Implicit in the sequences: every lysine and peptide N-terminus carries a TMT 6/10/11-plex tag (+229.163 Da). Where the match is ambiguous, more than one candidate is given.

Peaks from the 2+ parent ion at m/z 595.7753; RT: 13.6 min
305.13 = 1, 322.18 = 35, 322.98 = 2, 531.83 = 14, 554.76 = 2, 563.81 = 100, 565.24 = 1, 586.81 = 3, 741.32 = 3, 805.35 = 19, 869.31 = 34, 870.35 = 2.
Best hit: TM[+15.9949]M[+15.9949]EDFR
Assignment confidence: about even
Alternative assignments: n/a
Interpreted peaks:
305.13 = 1 y2-NH3, 322.18 = 35 y2, 322.98 = 2 unassigned, 531.83 = 14 unassigned, 554.76 = 2 unassigned, 563.81 = 100 unassigned, 565.24 = 1 unassigned, 586.81 = 3 prec-H2O^2, 741.32 = 3 unassigned, 805.35 = 19 unassigned, 869.31 = 34 b5, 870.35 = 2 b5 isotope.

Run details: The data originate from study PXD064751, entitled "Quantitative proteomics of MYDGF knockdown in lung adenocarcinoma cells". Organism(s): Homo sapiens. Protein cleavage by trypsin. Instrument = Orbitrap Fusion Lumos; fragmentation = CID. The fragment scans are low resolution (about ±0.5 m/z).